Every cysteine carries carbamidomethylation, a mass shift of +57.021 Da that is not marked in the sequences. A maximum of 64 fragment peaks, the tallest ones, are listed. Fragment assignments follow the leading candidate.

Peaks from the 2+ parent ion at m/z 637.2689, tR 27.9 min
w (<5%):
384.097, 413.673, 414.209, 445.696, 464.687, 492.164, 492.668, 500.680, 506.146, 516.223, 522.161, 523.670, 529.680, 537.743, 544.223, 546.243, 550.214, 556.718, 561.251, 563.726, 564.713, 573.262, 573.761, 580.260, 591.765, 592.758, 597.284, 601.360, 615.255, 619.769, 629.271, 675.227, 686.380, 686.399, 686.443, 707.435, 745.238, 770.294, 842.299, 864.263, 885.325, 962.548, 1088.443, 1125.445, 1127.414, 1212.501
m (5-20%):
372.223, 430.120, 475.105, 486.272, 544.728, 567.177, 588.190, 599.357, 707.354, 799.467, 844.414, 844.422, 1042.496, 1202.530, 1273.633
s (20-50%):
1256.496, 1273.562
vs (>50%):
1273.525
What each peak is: {"y6": 707.354, "y7": 844.414, "y8^2": 544.223, "b2": 430.120, "b3": 567.177, "b8": 1127.414, "p": 1273.525, "y8^2 isotope": 544.728}
Proposed sequence: WY[Phospho]HPGCFVK
Chance of being right: 90%
Chemical formula: C58H77N14O15PS | Monoisotopic mass: 1272.5151 Da | Intensity explained: 38% | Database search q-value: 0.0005 | Protein: Poly [ADP-ribose] polymerase 1 (PARP1, P09874) | Position in protein: 157-165 | Neutral mass: 1272.523 Da

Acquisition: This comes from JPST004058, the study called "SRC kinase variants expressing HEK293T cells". Source organism: Homo sapiens. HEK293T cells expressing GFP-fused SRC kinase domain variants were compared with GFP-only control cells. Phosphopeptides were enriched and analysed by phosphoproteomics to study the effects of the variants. Sample details: strain: HEK293T; material: cell lysate; extract: TiO2 phosphopeptide enrichment. The digesting enzyme was trypsin.